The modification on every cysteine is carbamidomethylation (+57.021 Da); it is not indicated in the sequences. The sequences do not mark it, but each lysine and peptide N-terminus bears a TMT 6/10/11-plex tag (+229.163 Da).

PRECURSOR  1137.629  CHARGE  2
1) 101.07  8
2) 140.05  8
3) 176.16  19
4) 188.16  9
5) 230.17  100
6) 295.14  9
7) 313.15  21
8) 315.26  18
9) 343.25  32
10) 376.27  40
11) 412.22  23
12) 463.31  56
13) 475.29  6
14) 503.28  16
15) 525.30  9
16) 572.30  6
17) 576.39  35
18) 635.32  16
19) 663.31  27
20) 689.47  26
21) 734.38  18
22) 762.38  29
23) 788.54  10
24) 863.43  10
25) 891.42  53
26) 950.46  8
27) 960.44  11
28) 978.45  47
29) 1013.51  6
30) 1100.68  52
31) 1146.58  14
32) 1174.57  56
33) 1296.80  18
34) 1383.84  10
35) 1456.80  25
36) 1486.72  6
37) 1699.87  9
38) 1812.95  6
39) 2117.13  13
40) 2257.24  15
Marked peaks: 376.27: y1 +K, 463.31: y2 +S, 576.39: y3 +I, 689.47: y4 +I, 788.54: y5 +V, 1100.68: y8 +PSQ, 1296.80: y10 +PV, 1383.84: y11 +S, 343.25: b1 +L, 503.28: b2 +C, 663.31: b3 +C, 762.38: b4 +V, 891.42: b5 +E, 978.45: b6 +S, 1174.57: b8 +PV, 1486.72: b11 +PSQ, 960.44: b6-H2O, 315.26: a1, 475.29: a2, 635.32: a3, 734.38: a4, 863.43: a5, 950.46: a6, 1146.58: a8, 295.14: int(PSQ-H2O), 313.15: int(PSQ), 412.22: int(VPSQ), 525.30: int(PSQVI), 101.07: Q immonium, 230.17: intact tag
ID: LCCVESPVPSQVIISK (0.99)
PTMs: only the fixed ones
Calculated monoisotopic mass: 2273.2529 Da
Explained intensity: 87%
Bond coverage: 12 of 15
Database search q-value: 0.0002
Measured neutral mass: 2273.243 Da
Order not shown by the fragments: P7-V8, P9-Q11

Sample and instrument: Organism of origin: Nematostella vectensis. Conditions of this sample: material: decellularized mesoglea (extracellular matrix). Enzymatic digestion was performed using trypsin. Acquisition instrument: Q Exactive.